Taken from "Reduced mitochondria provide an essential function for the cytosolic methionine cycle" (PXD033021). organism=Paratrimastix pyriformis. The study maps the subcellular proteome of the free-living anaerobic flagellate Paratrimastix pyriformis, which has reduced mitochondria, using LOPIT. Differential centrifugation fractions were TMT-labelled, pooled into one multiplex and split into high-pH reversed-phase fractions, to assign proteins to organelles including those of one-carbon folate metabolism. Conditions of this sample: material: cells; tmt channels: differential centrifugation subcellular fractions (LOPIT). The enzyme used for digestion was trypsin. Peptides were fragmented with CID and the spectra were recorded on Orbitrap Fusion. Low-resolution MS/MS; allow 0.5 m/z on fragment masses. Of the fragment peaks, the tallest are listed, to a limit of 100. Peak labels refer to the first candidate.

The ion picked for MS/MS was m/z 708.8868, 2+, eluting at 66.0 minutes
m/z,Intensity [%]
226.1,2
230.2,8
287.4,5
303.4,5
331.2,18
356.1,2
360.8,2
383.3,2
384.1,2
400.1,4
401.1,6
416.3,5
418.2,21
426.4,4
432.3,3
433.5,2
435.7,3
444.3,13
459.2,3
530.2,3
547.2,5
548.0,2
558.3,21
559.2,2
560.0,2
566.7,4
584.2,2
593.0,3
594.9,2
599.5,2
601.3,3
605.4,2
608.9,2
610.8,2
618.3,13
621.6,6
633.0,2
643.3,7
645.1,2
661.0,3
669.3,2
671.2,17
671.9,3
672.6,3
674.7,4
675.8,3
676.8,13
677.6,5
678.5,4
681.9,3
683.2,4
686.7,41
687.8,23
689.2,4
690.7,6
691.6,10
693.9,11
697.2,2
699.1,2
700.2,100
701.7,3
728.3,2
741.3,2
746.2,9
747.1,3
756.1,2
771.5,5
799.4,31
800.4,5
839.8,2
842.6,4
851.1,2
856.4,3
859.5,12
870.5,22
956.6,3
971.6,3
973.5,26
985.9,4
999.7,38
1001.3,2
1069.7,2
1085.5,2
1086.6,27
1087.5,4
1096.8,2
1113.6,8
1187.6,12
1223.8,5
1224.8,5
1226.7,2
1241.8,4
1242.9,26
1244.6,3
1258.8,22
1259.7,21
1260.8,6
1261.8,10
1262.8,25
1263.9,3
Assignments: b1 331.2, a2 416.3, y3 418.2, b2 444.3, y4-NH3 530.2, y4 547.2, b3 558.3, b3 13C 559.2, y5-NH3 601.3, y5 618.3, p-H2O++ 700.2, y6-H2O 728.3, y6 746.2, y6 13C 747.1, b5 799.4, b5 13C 800.4, y7 859.5, b6 870.5, y8-NH3 956.6, a7 971.6, y8 973.5, b7 999.7, y9 1086.6, y9 13C 1087.5, b8 1113.6
Possible peptides: {"(+229.16)-TINLQAENER": 0.99}
Chemical formula: C56[13C]4H102N17[15N]O21 | Theoretical neutral mass: 1415.7571 Da | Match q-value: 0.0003 | From protein: Calnexin (PAPYR_413, A0ABQ8UVM9) | Position in protein: 48-57 | Taxon: Paratrimastix pyriformis | Observed mass: 1415.759 Da